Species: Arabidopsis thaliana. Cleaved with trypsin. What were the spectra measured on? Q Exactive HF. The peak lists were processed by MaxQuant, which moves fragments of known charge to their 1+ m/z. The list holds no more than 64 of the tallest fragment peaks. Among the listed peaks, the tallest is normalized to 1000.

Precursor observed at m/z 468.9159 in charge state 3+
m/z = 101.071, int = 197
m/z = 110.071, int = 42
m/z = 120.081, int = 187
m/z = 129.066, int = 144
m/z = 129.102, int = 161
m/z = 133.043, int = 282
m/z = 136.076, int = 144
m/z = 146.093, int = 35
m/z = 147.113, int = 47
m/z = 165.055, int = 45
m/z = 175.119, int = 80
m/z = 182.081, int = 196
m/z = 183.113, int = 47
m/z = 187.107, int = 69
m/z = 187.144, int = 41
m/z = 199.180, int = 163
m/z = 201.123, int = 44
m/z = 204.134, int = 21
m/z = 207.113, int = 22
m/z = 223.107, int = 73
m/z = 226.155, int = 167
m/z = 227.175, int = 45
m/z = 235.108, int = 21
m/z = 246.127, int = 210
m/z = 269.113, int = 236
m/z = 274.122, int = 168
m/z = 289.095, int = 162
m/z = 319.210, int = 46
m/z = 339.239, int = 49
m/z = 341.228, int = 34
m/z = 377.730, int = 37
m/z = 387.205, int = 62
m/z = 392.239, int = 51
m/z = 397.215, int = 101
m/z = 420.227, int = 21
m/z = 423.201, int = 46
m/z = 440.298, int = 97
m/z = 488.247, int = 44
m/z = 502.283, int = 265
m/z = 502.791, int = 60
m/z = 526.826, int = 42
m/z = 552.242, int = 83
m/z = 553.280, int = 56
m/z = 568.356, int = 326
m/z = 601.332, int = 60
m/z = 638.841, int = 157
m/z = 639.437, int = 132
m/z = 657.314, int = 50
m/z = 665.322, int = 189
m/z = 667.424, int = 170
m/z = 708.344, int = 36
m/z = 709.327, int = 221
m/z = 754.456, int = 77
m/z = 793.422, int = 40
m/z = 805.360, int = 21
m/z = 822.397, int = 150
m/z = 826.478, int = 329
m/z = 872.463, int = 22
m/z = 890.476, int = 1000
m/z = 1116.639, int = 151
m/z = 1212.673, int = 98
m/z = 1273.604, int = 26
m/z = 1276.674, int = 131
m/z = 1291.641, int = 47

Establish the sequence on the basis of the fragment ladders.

The neutral mass of the precursor (m/z 468.9159, 3+) is 1403.726 Da.

y fragments, read from the C-terminus, starting with one water and one proton (19.018):
y1 175.119: +156.101 = R
y3 423.201: +248.082 = a gap (could be M(+15.99) + T, in either order)
y4 552.242: +129.041 = E
y5 665.322: +113.080 = L/I
y6 793.422: +128.100 = K
y7 890.476: +97.054 = P
y9 1116.639: +226.163 = a mass that would fit L/I + L/I
y10 1276.674: +160.035 = C(+57.02)
Intact peptide (MH+) less the final y ion: 128.06 = a gap (could be Q, or A + G, in either order)

b series, reading in from the N-terminus, initial value a proton (1.007):
b 129.066: +128.059 = a gap (could be Q, or A + G, in either order)
b 289.095: +160.029 = C(+57.02)

That gives [gap 128.059]C[+57.0215][gap 226.163]PKLE[gap 248.082]R; these steps do not settle the rest. Leu and Ile weigh the same, so both are written L.

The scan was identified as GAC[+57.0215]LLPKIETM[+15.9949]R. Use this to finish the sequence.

GA weighs 128.059, for the gap of 128.059.
LL weighs 226.168, for the gap of 226.163.
TM[+15.9949] weighs 248.083, for the gap of 248.082.
The whole peptide comes to 1403.726 Da, against 1403.726 measured.

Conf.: confident, 99%
Fragment assignments:
* 890.476 = y7
* 826.478 = y7-CH4SO
* 133.043 = C(cam) immonium
* 502.283 = y8++
* 101.071 = a2
* 665.322 = y5
* 289.095 = b3
* 638.841 = y10++
* 1116.639 = y9
* 129.066 = b2
* 1276.674 = y10
* 397.215 = y6++
* 1212.673 = y10-CH4SO
* 552.242 = y4
* 175.119 = y1
* 387.205 = internal-C[+57.0215]LL
* 601.332 = y5-CH4SO
* 339.239 = internal-LPK
* 423.201 = y3
* 488.247 = y4-CH4SO
* 793.422 = y6
* 872.463 = y7-H2O